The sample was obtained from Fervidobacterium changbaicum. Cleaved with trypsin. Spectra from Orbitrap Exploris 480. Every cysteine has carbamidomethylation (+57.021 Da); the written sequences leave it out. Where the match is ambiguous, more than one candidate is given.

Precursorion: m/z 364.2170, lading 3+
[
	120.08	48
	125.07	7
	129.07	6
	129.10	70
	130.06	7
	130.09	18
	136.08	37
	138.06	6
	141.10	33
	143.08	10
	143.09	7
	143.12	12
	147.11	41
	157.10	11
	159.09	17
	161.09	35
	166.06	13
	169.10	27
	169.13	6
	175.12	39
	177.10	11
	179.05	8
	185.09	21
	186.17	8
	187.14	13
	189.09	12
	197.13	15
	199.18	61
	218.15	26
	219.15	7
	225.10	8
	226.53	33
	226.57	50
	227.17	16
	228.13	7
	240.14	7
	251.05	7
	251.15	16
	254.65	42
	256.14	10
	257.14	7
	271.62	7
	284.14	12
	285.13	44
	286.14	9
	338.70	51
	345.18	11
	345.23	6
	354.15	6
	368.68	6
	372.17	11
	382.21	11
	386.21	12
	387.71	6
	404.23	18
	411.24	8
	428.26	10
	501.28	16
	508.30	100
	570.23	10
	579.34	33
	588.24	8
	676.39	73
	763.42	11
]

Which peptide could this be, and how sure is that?
LLTSPAPHVR (confidence 99%)

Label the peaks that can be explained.
175.12 y1 | 199.18 a2 | 227.17 b2 | 254.65 y4++ | 338.70 y6++ | 382.21 y7++ | 411.24 y3 | 508.30 y4 | 579.34 y5 | 676.39 y6 | 763.42 y7
Probable co-eluting peptide: FHSESPWAK [z=3] - 147.11 y1 | 218.15 y2 | 285.13 b2 | 372.17 b3 | 404.23 y3 | 501.28 y4 | 588.24 b5